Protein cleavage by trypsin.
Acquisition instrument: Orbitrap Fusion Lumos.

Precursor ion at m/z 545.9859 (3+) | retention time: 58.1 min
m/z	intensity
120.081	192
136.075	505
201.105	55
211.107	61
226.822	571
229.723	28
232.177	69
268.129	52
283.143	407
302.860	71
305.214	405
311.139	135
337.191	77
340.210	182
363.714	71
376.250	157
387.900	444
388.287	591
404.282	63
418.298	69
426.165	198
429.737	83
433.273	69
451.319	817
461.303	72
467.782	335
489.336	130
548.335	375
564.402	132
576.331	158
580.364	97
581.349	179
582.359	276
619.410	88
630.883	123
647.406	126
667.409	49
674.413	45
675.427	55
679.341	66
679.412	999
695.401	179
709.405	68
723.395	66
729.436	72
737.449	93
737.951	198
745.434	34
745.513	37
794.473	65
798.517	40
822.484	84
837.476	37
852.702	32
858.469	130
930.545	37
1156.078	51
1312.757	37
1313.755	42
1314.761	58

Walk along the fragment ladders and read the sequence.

Taking the precursor at m/z 545.9859 with its charge of 3+, we get a neutral mass of 1634.936 Da.

Beginning at water plus a proton (19.018), read the y ions from the C-terminus:
y1 451.319: +432.301 = K(+304.21)
y2 582.359: +131.040 = M
y3 679.412: +97.053 = P
Gap between the last y ion and the whole peptide (MH+): 956.53 = an unassigned stretch

b ladder as read from the N-terminus, with a proton (1.007) as the base:
b2 311.139: +310.132 = a mass that would fit F + Y
b3 426.165: +115.026 = D
b4 858.469: +432.304 = K(+304.21)

Across the two ladders, b 858.469 to the complement of y 679.412: 99.07 = V

Result: (310.132 Da)DK[TMTpro]VPMK[TMTpro], incomplete where a mass is shown.

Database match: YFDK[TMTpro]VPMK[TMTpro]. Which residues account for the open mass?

- YF: calculated 310.132, observed 310.132
The whole peptide comes to 1634.935 Da, against 1634.936 measured.

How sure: very strong
Interpreted peaks:
120.08: Imm-F
136.08: Imm-Y
283.14: a2
305.21: intact tag
311.14: b2
340.21: y3^2
426.17: b3
429.74: b4^2
451.32: y1
582.36: y2
647.41: internal-DK[TMTpro]V
679.41: y3
695.40: internal-FDK[TMTpro]
794.47: internal-FDK[TMTpro]V
858.47: b4